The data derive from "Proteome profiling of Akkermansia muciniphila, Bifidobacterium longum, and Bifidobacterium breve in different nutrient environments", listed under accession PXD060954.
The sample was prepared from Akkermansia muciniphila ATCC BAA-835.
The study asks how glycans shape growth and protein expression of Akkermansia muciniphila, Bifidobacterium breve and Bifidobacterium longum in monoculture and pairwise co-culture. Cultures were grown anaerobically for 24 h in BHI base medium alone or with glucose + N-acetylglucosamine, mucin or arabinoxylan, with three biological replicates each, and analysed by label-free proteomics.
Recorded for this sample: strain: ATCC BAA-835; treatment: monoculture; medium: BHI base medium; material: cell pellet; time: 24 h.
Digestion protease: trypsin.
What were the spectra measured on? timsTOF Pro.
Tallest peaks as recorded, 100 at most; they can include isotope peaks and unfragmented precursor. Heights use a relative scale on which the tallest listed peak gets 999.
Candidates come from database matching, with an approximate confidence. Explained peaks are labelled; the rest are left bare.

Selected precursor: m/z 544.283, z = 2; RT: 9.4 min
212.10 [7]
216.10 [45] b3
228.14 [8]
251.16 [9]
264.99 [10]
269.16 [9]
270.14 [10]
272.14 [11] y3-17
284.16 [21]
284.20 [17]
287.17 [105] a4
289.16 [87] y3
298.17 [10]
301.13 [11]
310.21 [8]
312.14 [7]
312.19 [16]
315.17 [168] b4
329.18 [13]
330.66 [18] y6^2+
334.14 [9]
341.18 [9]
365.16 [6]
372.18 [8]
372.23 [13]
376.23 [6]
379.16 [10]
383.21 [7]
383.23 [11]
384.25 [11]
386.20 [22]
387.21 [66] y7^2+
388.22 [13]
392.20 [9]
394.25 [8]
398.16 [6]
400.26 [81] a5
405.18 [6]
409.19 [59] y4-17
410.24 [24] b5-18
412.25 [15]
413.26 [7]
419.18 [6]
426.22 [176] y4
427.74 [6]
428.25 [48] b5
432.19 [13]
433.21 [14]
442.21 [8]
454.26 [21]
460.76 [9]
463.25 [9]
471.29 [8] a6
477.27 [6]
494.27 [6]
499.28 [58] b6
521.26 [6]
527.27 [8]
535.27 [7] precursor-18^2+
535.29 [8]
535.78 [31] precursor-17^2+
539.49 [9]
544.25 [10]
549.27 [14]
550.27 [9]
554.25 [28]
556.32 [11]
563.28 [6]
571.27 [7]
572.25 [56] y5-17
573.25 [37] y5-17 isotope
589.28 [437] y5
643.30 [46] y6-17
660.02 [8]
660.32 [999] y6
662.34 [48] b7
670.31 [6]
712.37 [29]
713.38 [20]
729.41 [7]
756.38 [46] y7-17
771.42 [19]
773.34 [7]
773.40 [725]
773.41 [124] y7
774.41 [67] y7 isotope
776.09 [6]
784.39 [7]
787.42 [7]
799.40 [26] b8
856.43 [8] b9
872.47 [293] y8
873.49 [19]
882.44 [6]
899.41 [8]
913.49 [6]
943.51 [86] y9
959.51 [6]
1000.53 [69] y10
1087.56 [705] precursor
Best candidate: SGAVLAYHGGR
Confidence: very high, 99%
Modified residues: none; Elemental formula: C47H74N16O14; Monoisotopic mass: 1086.5570 Da; Matched intensity: 74%; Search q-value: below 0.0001; From protein: Glycosyl transferase family 51 (Amuc_2122, B2UPQ3); Residues: 374-384; Taxon: Akkermansia muciniphila; Neutral mass: 1086.551 Da; Residues the ladder does not order: G10-R11